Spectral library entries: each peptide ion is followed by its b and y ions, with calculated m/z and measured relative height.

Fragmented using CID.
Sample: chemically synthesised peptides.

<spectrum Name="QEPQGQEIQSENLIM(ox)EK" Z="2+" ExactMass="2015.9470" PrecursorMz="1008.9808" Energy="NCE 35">
<mz>355.161 423.191 483.220 536.275 540.241 554.271 649.359 668.300 739.364 763.402 767.875 797.342 831.904 880.430 892.444 910.427 944.951 979.477 1038.485 1107.535 1125.517 1220.619 1254.560 1349.662 1368.603 1477.720 1481.687 1534.742 1594.771 1662.800 1741.806 1759.853 1870.849 1888.896</mz>
<i>1 6 1 3 3 1 2 1 1 6 1 1 1 100 4 3 1 12 2 12 1 8 1 7 1 1 1 5 2 1 1 1 1 1</i>
<ion>"b3" "y3" "b4" "y4" "b5" "y9++" "y5" "b6" "y12++" "y6" "y13++" "b7" "y14++" "y15++" "y7" "b8" "y16++" "y8" "b9" "y9" "b10" "y10" "b11" "y11" "b12" "y12" "b13" "y13" "b14" "y14" "b15" "y15" "b16" "y16"</ion>
</spectrum>

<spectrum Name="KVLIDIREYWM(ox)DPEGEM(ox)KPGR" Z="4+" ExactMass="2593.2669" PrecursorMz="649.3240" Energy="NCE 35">
<mz>202.113 228.171 229.148 232.140 245.127 264.134 280.188 285.186 302.665 307.148 323.203 329.193 339.499 341.255 367.187 377.557 377.841 395.697 419.779 454.339 457.288 460.219 484.300 488.880 508.745 526.938 543.234 559.289 565.832 566.259 569.366 586.248 602.303 604.324 621.310 638.282 639.776 658.872 664.324 675.977 682.450 713.336 714.319 732.389 732.816 733.366 752.014 756.034 788.385 789.903 790.388 807.392 814.348 822.731 838.429 838.551 878.869 902.951 919.430 931.461 956.919 967.594 995.983 1013.461 1016.483 1069.500 1070.975 1127.517 1130.657 1131.510 1133.548 1210.585 1278.545 1316.736 1463.771 1464.625 1578.798</mz>
<i>1 1 1 1 1 1 1 1 2 1 1 6 1 1 1 1 1 6 1 1 2 1 1 2 40 1 2 1 1 1 22 2 2 3 2 3 7 1 1 100 1 1 3 3 3 3 9 1 2 75 75 1 2 35 5 5 2 3 2 1 1 1 2 1 2 1 1 2 1 1 1 1 1 1 1 1 1</i>
<ion>"y5+++" "b2" "y4++" "y2" "y6+++" "y7+++" "b7+++" "b5++" "y5++" "y8+++" "b8+++" "y3" "y9+++" "b3" "y6++" "b9+++" "y10+++" "y7++" "b7++" "b4" "y4" "y8++" "b8++" "y12+++" "y9++" "b12+++" "y13+++" "b13+++" "b9++" "y10++" "b5" "y14+++" "b14+++" "y5" "b15+++" "y15+++" "y11++" "b10++" "b16+++" "y16+++" "b6" "b17+++" "y17+++" "b11++" "y12++" "y6" "y18+++" "b18+++" "b19+++" "b12++" "y7" "b20+++" "y13++" "y20+++" "b13++" "b7" "y14++" "b14++" "y8" "b15++" "y15++" "b8" "b16++" "y16++" "y9" "b17++" "y17++" "y18++" "b9" "y10" "b18++" "b20++" "y11" "b10" "b11" "y12" "b12"</ion>
</spectrum>

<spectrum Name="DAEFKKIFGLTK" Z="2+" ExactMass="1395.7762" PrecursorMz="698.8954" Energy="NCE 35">
<mz>187.071 248.160 316.114 360.190 361.245 418.266 463.182 490.266 541.342 565.334 575.319 591.277 605.863 625.843 641.382 678.419 719.372 806.513 832.456 934.608 979.525 1036.546 1081.677 1149.630 1210.719 1250.678 1281.757</mz>
<i>1 12 25 4 6 25 14 3 77 41 7 16 28 18 93 83 10 100 23 46 20 7 23 24 3 12 1</i>
<ion>"b2" "y2" "b3" "b6++" "y3" "y4" "b4" "b8++" "y9++" "y5" "b10++" "b5" "y10++" "b11++" "y11++" "y6" "b6" "y7" "b7" "y8" "b8" "b9" "y9" "b10" "y10" "b11" "y11"</ion>
</spectrum>

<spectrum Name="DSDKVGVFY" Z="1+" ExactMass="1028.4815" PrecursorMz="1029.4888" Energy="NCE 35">
<mz>318.093 329.150 428.218 446.188 485.239 545.257 584.308 602.278 701.346 712.403 827.430 848.415 914.462</mz>
<i>1 2 7 15 1 50 11 19 100 18 6 87 26</i>
<ion>"b3" "y2" "y3" "b4" "y4" "b5" "y5" "b6" "b7" "y6" "y7" "b8" "y8"</ion>
</spectrum>